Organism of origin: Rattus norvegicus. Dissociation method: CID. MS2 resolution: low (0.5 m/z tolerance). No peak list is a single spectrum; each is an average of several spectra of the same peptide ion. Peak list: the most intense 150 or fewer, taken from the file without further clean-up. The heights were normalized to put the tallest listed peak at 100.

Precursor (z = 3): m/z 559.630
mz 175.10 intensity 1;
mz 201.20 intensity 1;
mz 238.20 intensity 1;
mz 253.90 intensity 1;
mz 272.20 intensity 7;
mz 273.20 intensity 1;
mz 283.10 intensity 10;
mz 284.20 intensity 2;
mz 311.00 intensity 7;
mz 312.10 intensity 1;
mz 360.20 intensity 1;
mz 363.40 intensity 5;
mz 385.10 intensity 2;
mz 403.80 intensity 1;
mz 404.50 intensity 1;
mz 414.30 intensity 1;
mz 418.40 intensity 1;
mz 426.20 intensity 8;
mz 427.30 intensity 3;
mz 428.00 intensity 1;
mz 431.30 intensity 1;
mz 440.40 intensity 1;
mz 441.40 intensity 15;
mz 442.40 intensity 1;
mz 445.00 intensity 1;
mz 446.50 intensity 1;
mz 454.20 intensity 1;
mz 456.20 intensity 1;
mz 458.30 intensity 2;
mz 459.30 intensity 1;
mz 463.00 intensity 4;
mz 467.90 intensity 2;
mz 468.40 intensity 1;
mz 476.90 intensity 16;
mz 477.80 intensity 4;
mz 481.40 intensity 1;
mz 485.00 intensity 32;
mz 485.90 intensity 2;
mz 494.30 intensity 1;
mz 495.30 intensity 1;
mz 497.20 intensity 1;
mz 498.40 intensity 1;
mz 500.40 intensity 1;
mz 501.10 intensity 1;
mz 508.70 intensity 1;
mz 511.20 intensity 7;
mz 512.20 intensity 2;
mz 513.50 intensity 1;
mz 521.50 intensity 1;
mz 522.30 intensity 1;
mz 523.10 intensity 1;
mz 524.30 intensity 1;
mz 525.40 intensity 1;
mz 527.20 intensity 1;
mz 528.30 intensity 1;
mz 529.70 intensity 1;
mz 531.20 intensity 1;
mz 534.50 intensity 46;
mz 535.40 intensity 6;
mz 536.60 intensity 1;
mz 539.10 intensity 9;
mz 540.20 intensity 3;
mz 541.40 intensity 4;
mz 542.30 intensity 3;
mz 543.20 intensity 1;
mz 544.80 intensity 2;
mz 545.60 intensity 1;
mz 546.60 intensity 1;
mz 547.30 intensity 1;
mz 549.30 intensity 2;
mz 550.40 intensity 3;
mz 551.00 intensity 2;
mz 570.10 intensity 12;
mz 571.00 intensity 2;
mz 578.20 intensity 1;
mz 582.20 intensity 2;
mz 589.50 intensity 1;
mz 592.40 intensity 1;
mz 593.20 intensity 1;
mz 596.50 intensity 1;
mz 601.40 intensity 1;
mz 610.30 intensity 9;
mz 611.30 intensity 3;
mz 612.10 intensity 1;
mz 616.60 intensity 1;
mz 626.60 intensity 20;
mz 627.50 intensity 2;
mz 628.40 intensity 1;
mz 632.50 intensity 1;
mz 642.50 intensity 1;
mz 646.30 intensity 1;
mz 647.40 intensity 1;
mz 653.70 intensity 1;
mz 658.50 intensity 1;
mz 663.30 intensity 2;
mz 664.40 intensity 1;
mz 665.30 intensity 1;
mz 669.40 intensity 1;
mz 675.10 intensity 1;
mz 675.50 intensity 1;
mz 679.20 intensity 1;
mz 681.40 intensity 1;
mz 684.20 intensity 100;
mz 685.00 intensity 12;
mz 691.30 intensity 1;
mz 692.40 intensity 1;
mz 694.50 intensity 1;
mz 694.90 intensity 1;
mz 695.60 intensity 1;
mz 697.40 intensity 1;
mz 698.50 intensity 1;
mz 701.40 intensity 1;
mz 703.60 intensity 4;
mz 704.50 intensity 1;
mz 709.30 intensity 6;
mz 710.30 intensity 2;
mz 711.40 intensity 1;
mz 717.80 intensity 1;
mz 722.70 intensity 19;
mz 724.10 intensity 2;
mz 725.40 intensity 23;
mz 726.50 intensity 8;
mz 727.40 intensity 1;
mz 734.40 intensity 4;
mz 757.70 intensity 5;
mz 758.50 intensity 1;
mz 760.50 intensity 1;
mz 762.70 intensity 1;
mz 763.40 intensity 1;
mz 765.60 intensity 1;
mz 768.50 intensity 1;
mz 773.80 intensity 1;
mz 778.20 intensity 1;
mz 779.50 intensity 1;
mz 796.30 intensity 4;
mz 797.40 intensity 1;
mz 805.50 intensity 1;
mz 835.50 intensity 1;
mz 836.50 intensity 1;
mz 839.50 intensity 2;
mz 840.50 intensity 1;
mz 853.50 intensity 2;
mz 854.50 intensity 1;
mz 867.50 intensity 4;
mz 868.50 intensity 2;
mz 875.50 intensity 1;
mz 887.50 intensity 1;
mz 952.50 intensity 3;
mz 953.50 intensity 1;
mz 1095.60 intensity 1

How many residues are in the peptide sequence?
The peptide has 15 residues.

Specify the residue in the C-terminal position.
Residue: arginine (R).

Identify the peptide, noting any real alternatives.
#1 YFDIAVSRPGLGEPR | 99%

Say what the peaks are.
y2 +PR at 272.20, y7 at 725.40, y7++ at 363.40, y8++ +R at 441.40, y9++ +S at 485.00, y10++ +V at 534.50, y11++ +A at 570.10, y12++ +I at 626.60, y13++ +D at 684.20, y14++ +F at 757.70, b2 +YF at 311.00, b3 +D at 426.20, b4 +I at 539.10, b6 +AV at 709.30, b7 +S at 796.30, b8 +R at 952.50, b8++ at 476.90, b13++ at 703.60, b8-H2O++ at 467.90, b10-H2O++ at 544.80, a2 at 283.10, b5 or b11++ at 610.30, b3 iso1 at 427.30, b4 iso1 at 540.20, b6 iso1 at 710.30, y7 iso1 at 726.50, b7 iso1 at 797.40, b8 iso1 at 953.50